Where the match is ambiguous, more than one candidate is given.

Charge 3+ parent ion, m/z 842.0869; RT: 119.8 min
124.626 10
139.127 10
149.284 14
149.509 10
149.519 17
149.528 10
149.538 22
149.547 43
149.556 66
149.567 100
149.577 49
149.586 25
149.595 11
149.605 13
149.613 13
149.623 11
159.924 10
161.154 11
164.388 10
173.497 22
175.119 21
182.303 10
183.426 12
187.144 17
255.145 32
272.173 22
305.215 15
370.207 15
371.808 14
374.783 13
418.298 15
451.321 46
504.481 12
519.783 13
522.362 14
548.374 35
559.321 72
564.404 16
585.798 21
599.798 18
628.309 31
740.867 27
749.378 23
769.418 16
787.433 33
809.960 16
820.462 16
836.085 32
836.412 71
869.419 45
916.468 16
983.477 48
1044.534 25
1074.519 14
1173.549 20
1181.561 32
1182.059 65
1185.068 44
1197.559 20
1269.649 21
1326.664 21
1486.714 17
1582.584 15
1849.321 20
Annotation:
- y1 +R, 175.12
- y2 +P, 272.17
- y5 +LSS, 559.32
- y7 +LD, 787.43
- y8 +E, 916.47
- y9 +Q, 1044.53
- y11 +PQ, 1269.65
- y12 +G, 1326.66
- y13 +C(cam), 1486.71
- b3^2 +(tmtpro)-YRD, 370.21
- b6^2 +VAE, 519.78
- b7^2 +C(cam), 599.80
- b8^2 +G, 628.31
- b10^2 +PQ, 740.87
- b12^2 +QE, 869.42
- b14^2 +LD, 983.48
- y2-NH3, 255.15
- y7-H2O, 769.42
- b4-H2O, 820.46
- b7-NH3, 1181.56
- b16-H2O^2, 1074.52
- p-H2O^3, 836.09
- p-NH3^3, 836.41
- tag ion, 305.22
Best candidate: (tmtpro)-YRDVAEC(cam)GPQQELDLSSPR, high, 99%
Modified residues: a TMTpro tag on the N-terminus and carbamidomethylation on C7 | Mass error: +1.6 ppm | Matched intensity: 42% | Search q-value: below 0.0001 | Observed mass: 2523.239 Da | Residues whose order the peaks leave open: Y1-D3, V4-E6, P9-Q10, L13-D14, L15-S17

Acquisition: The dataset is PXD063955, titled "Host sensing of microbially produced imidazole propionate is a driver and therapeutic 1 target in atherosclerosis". Sample origin: Mus musculus. The proteins had been digested by trypsin. The instrument was Orbitrap Fusion, and the fragmentation method was HCD.